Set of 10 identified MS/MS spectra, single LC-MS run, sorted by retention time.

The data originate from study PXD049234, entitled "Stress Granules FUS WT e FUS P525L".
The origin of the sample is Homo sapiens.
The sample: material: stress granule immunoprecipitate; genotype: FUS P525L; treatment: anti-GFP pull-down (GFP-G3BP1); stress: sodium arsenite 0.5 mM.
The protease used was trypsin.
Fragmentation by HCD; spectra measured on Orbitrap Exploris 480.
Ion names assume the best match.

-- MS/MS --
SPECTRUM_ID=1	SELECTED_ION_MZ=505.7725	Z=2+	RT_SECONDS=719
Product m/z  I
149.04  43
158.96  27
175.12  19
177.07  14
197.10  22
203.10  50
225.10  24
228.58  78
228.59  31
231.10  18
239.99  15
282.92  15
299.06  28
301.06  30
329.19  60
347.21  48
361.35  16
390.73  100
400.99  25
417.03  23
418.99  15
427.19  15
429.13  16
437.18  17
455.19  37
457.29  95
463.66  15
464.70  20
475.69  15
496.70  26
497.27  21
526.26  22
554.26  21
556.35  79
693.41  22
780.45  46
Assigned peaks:
y1 175.12
int(SH-CO) 197.10
a2 203.10
int(SH) 225.10
b2 231.10
y3 329.19
y6(2+) 347.21
y7(2+) 390.73
a4 427.19
b4-H2O 437.18
b4 455.19
y4 457.29
prec-NH3(2+) 497.27
a5 526.26
b5 554.26
y5 556.35
y6 693.41
y7 780.45
Proposed sequence: TESHVKPGR
Confidence in the match: secure, 99%
Alternative assignments: none close
PTMs: none; Chemical formula: C42H71N15O14; Precursor mass error: -0.0 ppm; Share of listed intensity explained: 61%; Order taken from the database: T1-E2, P7-G8

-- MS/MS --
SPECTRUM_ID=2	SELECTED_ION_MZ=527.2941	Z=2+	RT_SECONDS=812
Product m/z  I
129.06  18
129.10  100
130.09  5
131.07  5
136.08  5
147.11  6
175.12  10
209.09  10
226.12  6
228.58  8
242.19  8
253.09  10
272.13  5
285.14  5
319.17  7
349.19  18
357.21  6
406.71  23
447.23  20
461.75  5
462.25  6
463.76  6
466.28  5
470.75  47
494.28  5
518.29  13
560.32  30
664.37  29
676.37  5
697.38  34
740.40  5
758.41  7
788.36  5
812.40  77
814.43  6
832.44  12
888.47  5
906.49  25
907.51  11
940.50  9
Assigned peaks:
y1 175.12
b2 242.19
int(DH) 253.09
y3 319.17
y6(2+) 349.19
b3 357.21
y7(2+) 406.71
y4 447.23
y8-H2O(2+) 461.75
a4 466.28
y8(2+) 470.75
b4 494.28
prec-H2O(2+) 518.29
y5 560.32
y6 697.38
y7 812.40
y8 940.50
Proposed sequence: IKDHLQSGR
Confidence in the match: secure, 99%
Alternative assignments: none close
PTMs: none; Chemical formula: C44H76N16O14; Precursor mass error: +0.9 ppm; Share of listed intensity explained: 52%; Order taken from the database: S7-G8

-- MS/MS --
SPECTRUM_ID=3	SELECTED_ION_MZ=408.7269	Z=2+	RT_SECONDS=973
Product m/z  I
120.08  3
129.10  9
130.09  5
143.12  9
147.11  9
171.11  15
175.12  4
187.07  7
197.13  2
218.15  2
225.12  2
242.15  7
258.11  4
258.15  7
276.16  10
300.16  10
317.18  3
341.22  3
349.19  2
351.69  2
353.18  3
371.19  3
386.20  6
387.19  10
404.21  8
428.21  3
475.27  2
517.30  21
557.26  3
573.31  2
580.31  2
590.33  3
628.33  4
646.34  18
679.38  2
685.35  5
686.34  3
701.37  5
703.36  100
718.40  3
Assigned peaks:
y1-H2O 129.10
y1-NH3 130.09
a2 143.12
y1 147.11
b2 171.11
int(GE) 187.07
int(LQ) 242.15
int(QE) 258.11
y2-H2O 258.15
y2 276.16
b3 300.16
int(ELQ-H2O) 353.18
int(ELQ) 371.19
y3-H2O 386.20
y3-NH3 387.19
y3 404.21
int(GELQ) 428.21
y4 517.30
y5-H2O 628.33
y5 646.34
y6-H2O 685.35
y6-NH3 686.34
y6 703.36
Proposed sequence: LGELQEK
Confidence in the match: secure, 99%
Alternative assignments: none close
PTMs: none; Chemical formula: C35H61N9O13; Precursor mass error: +0.4 ppm; Share of listed intensity explained: 85%; Order taken from the database: none

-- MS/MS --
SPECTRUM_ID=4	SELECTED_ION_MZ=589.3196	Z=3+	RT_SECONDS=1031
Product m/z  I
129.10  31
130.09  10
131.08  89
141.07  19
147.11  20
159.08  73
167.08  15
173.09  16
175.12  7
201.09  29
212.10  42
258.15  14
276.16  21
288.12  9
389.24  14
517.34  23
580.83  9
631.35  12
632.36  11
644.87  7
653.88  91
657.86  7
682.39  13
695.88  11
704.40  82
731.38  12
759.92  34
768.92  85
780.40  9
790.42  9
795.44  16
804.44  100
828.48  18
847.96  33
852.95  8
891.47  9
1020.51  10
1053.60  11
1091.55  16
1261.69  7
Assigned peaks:
y1-H2O 129.10
y1-NH3 130.09
a2 131.08
b2-H2O 141.07
y1 147.11
b2 159.08
int(AE-CO) 173.09
int(AE) 201.09
b3-H2O 212.10
y2-H2O 258.15
y2 276.16
int(SAE) 288.12
y3 389.24
y4 517.34
y5 632.36
y11-H2O(2+) 644.87
y11(2+) 653.88
y12(2+) 704.40
y13-H2O(2+) 759.92
y13(2+) 768.92
y14-H2O(2+) 795.44
y14(2+) 804.44
y7 828.48
y15(2+) 847.96
y9 1053.60
Proposed sequence: ASAETPRPQPVDKLEK
Confidence in the match: secure, 99%
Alternative assignments: none close
PTMs: none; Chemical formula: C76H128N22O26; Precursor mass error: -0.0 ppm; Share of listed intensity explained: 85%; Order taken from the database: P6-R7, P8-Q9, P10-V11

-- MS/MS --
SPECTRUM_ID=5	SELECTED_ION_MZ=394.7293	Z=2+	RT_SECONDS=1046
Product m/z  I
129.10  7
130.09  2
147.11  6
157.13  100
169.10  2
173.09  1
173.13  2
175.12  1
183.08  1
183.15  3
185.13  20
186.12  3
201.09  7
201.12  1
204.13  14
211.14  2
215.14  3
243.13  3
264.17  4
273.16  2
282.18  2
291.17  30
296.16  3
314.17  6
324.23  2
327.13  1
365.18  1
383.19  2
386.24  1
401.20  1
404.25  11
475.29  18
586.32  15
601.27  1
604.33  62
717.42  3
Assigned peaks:
y1-H2O 129.10
y1-NH3 130.09
y1 147.11
a2 157.13
int(EA-CO) 173.09
int(LS-CO) 173.13
int(EA-H2O) 183.08
b2 185.13
y2-H2O 186.12
int(EA) 201.09
int(LS) 201.12
y2 204.13
int(IE-CO) 215.14
int(IE) 243.13
y3-H2O 273.16
y3 291.17
b3-H2O 296.16
b3 314.17
y4-H2O 386.24
int(EALS) 401.20
y4 404.25
y5 475.29
y6-H2O 586.32
y6 604.33
y7 717.42
Proposed sequence: AIEALSGK
Confidence in the match: secure, 99%
Alternative assignments: none close
PTMs: none; Chemical formula: C34H61N9O12; Precursor mass error: +0.1 ppm; Share of listed intensity explained: 94%; Order taken from the database: none

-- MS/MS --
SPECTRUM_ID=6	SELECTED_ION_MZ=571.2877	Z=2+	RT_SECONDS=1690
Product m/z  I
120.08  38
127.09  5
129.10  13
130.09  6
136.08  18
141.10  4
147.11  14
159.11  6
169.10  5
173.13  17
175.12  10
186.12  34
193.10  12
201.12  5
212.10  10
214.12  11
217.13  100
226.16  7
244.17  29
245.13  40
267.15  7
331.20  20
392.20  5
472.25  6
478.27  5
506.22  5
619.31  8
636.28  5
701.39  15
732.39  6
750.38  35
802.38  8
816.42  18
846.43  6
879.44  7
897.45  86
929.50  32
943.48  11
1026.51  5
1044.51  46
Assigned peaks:
imm(F) 120.08
y1-H2O 129.10
y1-NH3 130.09
y1 147.11
a2 217.13
y2-H2O 226.16
y2 244.17
b2 245.13
y3 331.20
b3 392.20
y4 478.27
y7 750.38
y8-H2O 879.44
y8 897.45
y9-H2O 1026.51
y9 1044.51
Proposed sequence: PFFGNTFSPK
Confidence in the match: secure, 99%
Alternative assignments: none close
PTMs: none; Chemical formula: C56H76N12O14; Precursor mass error: +0.4 ppm; Share of listed intensity explained: 63%; Order taken from the database: G4-T6

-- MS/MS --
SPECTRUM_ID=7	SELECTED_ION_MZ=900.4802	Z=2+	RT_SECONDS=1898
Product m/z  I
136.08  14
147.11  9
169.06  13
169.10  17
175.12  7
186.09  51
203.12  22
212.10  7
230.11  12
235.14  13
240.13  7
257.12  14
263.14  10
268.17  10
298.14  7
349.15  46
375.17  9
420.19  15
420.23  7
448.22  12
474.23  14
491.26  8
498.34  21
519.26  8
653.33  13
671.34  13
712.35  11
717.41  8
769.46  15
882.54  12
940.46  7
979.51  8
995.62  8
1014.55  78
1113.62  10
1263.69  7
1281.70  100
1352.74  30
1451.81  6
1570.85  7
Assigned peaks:
imm(Y) 136.08
y1 147.11
b2-NH3 169.06
int(AP) 169.10
b2 186.09
int(YV-CO) 235.14
int(APA) 240.13
int(YV) 263.14
int(VAP) 268.17
int(PAE) 298.14
b3 349.15
a4 420.23
b4 448.22
a5 491.26
b5 519.26
y7 717.41
y10 1014.55
y11 1113.62
y13-H2O 1263.69
y13 1281.70
y14 1352.74
y15 1451.81
Proposed sequence: GQYVAPAVPAESLVDGVK
Confidence in the match: probable, 90%
Alternative assignments: none close
PTMs: none; Chemical formula: C81H130N20O26; Precursor mass error: -0.4 ppm; Share of listed intensity explained: 69%; Order taken from the database: G1-Q2, P6-A7, P9-E11, S12-V17

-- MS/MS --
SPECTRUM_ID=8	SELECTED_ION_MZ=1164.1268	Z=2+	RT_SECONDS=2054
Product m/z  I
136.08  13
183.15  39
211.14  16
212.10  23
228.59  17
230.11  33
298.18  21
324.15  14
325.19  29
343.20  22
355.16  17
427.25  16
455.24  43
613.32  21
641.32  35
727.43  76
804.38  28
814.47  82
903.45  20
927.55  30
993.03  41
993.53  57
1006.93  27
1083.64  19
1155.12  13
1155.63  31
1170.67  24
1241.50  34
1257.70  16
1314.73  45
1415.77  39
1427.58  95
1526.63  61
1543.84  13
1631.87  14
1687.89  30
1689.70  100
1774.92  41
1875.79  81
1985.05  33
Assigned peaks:
int(LP-CO) 183.15
int(LP) 211.14
b2-H2O 212.10
b2 230.11
int(PIS) 298.18
b3-H2O 325.19
b3 343.20
int(PQE) 355.16
y6 727.43
y7 814.47
y8 927.55
y20(2+) 993.03
y20(2+) 13C 993.53
y10 1083.64
prec-H2O(2+) 1155.12
prec-H2O(2+) 13C 1155.63
y11 1170.67
y12 1257.70
y13 1314.73
y14 1415.77
y15 1543.84
y17 1687.89
y18 1774.92
y20 1985.05
Proposed sequence: QTLPISGSQTGSSGVISPQELLK
Confidence in the match: secure, 99%
Alternative assignments: none close
PTMs: none; Chemical formula: C100H171N27O36; Precursor mass error: +0.4 ppm; Share of listed intensity explained: 56%; Order taken from the database: Q1-T2, P4-I5, G7-S8, G14-V15, P18-K23

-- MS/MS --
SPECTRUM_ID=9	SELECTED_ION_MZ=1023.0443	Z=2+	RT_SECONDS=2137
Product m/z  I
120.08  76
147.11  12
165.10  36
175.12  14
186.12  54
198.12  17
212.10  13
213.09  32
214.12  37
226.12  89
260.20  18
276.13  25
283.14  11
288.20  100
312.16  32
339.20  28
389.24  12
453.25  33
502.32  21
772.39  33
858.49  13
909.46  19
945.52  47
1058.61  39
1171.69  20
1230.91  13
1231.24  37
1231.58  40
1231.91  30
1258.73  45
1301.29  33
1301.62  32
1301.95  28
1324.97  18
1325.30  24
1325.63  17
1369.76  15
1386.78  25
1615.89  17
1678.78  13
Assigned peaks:
y1 147.11
a2 186.12
b2 214.12
y2 260.20
b3-H2O 283.14
y3 389.24
y4 502.32
y7 858.49
y8 945.52
y9 1058.61
y10 1171.69
y11 1258.73
y12-NH3 1369.76
y12 1386.78
y14 1615.89
Proposed sequence: NVSETQQSLLSDQILELK
Confidence in the match: secure, 99%
Alternative assignments: none close
PTMs: none; Chemical formula: C87H149N23O33; Precursor mass error: +2.6 ppm; Share of listed intensity explained: 32%; Order taken from the database: N1-V2, S3-E4, T5-Q6, D12-I14

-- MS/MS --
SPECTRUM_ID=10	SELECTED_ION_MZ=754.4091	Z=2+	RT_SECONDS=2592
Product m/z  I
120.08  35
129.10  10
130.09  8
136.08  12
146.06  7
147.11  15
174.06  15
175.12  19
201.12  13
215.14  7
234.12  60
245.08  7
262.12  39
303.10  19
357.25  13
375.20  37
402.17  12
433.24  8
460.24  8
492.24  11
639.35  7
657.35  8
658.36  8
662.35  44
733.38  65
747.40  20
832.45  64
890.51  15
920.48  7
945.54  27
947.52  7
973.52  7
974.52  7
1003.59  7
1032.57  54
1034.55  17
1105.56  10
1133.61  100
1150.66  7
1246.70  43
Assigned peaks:
imm(F) 120.08
y1 175.12
int(SL) 201.12
int(LT) 215.14
a2 234.12
b2 262.12
b3 375.20
y4 492.24
b6-H2O 658.36
y6 662.35
y7 733.38
y8 832.45
y9 945.54
y10 1032.57
y11 1133.61
y12 1246.70
Proposed sequence: NFLTSLVAGLSTER
Confidence in the match: secure, 99%
Alternative assignments: none close
PTMs: none; Chemical formula: C66H110N18O22; Precursor mass error: -0.4 ppm; Share of listed intensity explained: 71%; Order taken from the database: N1-F2, G9-L10, S11-E13